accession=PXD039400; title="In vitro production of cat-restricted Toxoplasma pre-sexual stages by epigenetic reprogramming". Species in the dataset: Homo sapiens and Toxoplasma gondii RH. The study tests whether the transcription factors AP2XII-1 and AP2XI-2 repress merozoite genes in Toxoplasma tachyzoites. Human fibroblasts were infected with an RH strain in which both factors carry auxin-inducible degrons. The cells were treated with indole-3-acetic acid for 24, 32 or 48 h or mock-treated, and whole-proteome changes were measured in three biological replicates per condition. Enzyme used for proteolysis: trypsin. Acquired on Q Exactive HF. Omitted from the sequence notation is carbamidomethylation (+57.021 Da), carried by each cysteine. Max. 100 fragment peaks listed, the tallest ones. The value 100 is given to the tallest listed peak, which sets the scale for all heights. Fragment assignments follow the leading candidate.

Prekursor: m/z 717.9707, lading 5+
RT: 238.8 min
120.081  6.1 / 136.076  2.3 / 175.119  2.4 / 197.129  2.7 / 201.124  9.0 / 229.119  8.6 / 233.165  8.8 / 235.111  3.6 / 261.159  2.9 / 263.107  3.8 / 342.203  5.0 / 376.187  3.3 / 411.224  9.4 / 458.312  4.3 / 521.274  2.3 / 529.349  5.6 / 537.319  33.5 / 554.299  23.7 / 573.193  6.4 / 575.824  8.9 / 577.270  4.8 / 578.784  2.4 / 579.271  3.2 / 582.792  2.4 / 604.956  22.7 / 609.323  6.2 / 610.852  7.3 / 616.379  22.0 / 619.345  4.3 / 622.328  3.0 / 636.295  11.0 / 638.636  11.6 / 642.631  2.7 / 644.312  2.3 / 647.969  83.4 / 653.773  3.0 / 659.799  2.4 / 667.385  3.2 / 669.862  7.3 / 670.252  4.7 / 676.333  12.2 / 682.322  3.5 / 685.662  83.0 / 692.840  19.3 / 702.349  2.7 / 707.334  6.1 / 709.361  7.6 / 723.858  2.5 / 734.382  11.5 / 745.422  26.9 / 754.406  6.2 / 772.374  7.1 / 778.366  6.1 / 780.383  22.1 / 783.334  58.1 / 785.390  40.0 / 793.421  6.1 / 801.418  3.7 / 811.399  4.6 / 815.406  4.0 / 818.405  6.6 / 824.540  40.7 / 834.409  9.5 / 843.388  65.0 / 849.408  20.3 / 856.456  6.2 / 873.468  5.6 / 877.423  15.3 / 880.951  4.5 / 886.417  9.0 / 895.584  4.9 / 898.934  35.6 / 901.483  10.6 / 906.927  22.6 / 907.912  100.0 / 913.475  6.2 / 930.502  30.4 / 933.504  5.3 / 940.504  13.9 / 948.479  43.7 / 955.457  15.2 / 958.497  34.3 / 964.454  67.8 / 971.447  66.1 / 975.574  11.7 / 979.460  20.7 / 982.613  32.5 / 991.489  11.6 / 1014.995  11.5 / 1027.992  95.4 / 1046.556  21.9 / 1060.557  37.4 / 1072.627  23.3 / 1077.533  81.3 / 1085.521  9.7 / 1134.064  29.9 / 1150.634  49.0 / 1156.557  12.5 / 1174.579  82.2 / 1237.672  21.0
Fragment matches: 120.081 is imm(F) | 175.119 is y(1)+ | 342.203 is internal ELV | 458.312 is y(4)+ | 529.349 is y(5)+ | 604.956 is b(16)+++ | 616.379 is y(6)+ | 622.328 is b(6)-H2O+ | 647.969 is b(17)+++ | 685.662 is b(18)+++ | 745.422 is y(7)+ | 785.390 is b(14)++ | 849.408 is b(15)++ | 856.456 is y(8)-NH3+ | 873.468 is y(8)+ | 906.927 is b(16)++ | 913.475 is y(9)-NH3+ | 930.502 is y(9)+ | 971.447 is b(17)++ | 1027.992 is b(18)++ | 1060.557 is y(10)-NH3+ | 1077.533 is b(19)++ | 1134.064 is b(20)++
Interpretation: RVEGPTPVLHCHGEQDELVLIEFGQESAAIVR [0.90]
Modifications: only the fixed ones | Chemical formula: C156H249N45O50S | Bond coverage: 14 of 31 | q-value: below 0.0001 | Precursor neutral mass: 3584.817 Da | Residues whose order the peaks leave open: R1-E14, I21-F23, A29-V31